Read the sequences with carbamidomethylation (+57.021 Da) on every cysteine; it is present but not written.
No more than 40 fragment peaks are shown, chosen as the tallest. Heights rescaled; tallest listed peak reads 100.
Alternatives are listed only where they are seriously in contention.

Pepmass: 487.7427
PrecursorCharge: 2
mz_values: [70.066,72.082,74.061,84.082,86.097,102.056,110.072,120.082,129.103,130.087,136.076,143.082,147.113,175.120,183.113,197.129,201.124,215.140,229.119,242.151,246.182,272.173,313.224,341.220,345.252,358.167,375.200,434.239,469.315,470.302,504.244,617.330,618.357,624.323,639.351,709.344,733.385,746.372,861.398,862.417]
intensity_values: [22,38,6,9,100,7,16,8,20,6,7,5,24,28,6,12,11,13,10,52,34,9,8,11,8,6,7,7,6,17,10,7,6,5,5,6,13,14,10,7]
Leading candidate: LDELEAER
Certainty: confident, 99%
Modified residues: none
Molecular formula: C40H67N11O17
Monoisotopic mass: 973.4716 Da
Precursor error: -0.8 ppm
Explained intensity: 35%
Cleavages seen: 6 of 7
From protein: Cupin domain protein (SRIMR7_19410, A0ABY3Z7A2)
Location: 6-13
Species: Streptomyces rimosus
Measured neutral mass: 973.471 Da
Stretches of unproven order: A6-E7
Assignments:
imm(L/I) 86.097
imm(E) 102.056
y1 175.120
a2 201.124
b2 229.119
b3 358.167
y3 375.200
y4 504.244
y5 617.330
y6 746.372
y7 861.398

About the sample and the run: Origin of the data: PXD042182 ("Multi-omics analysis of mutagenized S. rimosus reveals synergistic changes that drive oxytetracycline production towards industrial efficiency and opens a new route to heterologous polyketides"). The sample analysed here came from Streptomyces rimosus subsp. rimosus. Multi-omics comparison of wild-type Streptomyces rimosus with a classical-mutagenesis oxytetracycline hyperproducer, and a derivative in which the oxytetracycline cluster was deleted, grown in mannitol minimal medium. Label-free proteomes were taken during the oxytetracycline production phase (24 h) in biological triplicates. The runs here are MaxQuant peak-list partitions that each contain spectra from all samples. Sample conditions: material: cells. Proteins were cut into peptides with trypsin. MS instrument: Q Exactive HF. Fragment m/z values are singly charged equivalents where a charge could be assigned, and as recorded otherwise.